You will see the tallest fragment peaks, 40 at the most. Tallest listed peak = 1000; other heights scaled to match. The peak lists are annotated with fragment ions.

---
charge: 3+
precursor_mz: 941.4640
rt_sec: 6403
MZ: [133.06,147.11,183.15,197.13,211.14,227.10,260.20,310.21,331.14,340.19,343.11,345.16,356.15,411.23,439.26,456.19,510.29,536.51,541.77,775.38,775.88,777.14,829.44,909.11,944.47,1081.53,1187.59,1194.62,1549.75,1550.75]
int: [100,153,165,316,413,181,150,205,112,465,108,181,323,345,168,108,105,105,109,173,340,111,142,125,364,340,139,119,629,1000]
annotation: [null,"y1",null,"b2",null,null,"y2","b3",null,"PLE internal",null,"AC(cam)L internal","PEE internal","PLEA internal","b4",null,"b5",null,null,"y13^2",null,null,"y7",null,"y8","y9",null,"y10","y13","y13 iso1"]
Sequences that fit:
1) VPLEAC(cam)LANFSAPEEIHDFYSTALK (confidence 90%)
Modified residues: carbamidomethylation on C6; Error: +2.4 ppm; Intensity explained: 71%; Backbone bonds with an ion: 11 of 24; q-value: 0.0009; Precursor neutral mass: 2821.370 Da

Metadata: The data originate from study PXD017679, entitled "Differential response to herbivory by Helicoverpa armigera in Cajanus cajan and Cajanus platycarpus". Sample source (organism): Cajanus cajan. Experimental condition: material: leaf. Digested with trypsin. Mass spectrometer: Q Exactive HF.